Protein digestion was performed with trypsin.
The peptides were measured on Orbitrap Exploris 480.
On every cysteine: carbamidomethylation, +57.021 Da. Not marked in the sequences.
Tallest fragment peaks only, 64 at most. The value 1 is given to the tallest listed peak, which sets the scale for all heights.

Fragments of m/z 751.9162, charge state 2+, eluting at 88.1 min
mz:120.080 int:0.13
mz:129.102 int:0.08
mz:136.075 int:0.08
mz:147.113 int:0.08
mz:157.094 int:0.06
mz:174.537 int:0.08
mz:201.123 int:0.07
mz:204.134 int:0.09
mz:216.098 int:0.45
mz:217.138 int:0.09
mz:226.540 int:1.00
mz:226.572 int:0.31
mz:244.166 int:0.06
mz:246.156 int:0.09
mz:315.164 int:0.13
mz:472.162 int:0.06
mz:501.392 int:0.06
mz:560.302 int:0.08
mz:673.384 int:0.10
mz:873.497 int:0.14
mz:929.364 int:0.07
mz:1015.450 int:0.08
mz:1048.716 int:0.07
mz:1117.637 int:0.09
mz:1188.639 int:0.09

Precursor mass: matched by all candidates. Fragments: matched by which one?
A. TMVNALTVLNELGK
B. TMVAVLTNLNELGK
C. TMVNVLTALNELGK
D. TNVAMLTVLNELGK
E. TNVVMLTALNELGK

Answer: D
Looking at matched b and y ions, we get 5 for A, 4 for B, 4 for C, 8 for D and 6 for E.

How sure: 0.99
Peak identities:
mz,ion
129.102,y1-H2O
147.113,y1
204.134,y2
216.098,b2
315.164,b3
560.302,y5
673.384,y6
873.497,y8
1117.637,y10